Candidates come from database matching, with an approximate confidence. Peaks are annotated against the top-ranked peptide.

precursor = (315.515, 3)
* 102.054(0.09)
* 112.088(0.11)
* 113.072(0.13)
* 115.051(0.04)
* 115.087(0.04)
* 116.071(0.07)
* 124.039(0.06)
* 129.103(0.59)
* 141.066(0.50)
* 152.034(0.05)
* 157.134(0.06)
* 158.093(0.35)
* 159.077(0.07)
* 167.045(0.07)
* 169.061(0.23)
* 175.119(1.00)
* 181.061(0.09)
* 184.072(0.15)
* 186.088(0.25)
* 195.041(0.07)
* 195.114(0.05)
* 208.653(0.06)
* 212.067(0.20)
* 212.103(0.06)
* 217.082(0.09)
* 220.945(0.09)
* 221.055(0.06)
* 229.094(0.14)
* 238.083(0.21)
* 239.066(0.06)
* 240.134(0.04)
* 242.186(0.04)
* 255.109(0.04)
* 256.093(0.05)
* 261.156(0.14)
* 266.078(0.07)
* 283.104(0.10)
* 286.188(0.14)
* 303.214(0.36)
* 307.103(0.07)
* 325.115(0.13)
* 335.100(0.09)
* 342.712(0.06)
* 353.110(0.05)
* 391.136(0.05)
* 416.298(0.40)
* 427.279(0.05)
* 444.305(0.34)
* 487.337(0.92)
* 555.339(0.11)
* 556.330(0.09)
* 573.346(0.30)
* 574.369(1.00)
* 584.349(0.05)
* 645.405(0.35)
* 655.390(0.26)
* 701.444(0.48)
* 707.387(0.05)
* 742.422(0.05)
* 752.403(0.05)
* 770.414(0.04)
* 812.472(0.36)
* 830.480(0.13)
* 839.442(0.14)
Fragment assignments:
  175.119 y1
  303.214 y2
  416.298 y3
  208.653 y3^2+
  487.337 y4
  574.369 y5
  645.405 y6
  186.088 b2
  770.414 b8
  286.188 y2-NH3
  742.422 y7-NH3
  169.061 b2-NH3
  283.104 b3-NH3
  752.403 b8-H2O
  158.093 a2
  141.066 internal AS-H2O
  159.077 internal AS
  229.094 internal NN
  242.186 internal IK
  112.088 Imm-R-NH3
Sequence: ANNASAIKR
Chance of being right: 99%
Modifications: none; Molecular formula: C38H69N15O13; Explained intensity: 53%; Bonds covered: 7 of 8; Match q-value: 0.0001; Precursor neutral mass: 943.523 Da; Residues whose order the peaks leave open: A1-N2

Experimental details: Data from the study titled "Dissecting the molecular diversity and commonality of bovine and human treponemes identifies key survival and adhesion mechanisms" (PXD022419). Sample conditions: organism: Treponema sp. T19; material: cell pellet. Enzyme: trypsin. These spectra were measured on Q Exactive.